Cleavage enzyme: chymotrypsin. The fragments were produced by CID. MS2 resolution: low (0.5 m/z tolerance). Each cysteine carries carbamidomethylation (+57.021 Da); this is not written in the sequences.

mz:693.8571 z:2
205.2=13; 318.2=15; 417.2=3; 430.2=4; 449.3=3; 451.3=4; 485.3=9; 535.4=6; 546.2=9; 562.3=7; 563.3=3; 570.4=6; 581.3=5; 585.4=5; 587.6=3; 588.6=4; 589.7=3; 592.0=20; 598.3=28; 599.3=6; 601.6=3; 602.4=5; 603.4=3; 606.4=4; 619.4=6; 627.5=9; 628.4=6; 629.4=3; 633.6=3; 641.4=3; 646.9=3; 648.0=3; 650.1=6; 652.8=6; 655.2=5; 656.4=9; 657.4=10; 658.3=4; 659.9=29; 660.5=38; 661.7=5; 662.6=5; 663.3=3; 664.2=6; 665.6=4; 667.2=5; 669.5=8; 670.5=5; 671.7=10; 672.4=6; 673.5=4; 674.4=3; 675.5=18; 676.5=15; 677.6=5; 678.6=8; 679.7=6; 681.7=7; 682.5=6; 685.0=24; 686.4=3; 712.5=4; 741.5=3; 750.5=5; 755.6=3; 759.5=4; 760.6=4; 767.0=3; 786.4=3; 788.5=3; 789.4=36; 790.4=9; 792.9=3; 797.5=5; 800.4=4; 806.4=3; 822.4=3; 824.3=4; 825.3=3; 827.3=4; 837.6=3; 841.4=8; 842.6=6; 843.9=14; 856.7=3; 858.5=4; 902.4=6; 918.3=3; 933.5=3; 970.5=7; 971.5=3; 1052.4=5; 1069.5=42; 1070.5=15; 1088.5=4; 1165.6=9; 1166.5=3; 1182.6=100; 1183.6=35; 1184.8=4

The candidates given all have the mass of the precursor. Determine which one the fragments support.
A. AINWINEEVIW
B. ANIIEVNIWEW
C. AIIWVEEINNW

AINWINEEVIW, labeled A.

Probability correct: 99%
Peak assignments: 205.2 [y(1)], 318.2 [y(2)], 417.2 [y(3)], 485.3 [b(4)], 546.2 [y(4)], 570.4 [a(5)], 581.3 [b(5)-NH3], 598.3 [b(5)], 599.3 [b(5) isotope], 657.4 [y(5)-H2O], 658.3 [y(5)-H2O isotope], 675.5 [y(5)], 685.0 [p-H2O++], 712.5 [b(6)], 789.4 [y(6)], 790.4 [y(6) isotope], 841.4 [b(7)], 902.4 [y(7)], 970.5 [b(8)], 971.5 [b(8) isotope], 1069.5 [b(9)], 1070.5 [b(9) isotope], 1088.5 [y(8)], 1165.6 [b(10)-NH3], 1166.5 [b(10)-NH3 isotope], 1182.6 [b(10)], 1183.6 [b(10) isotope]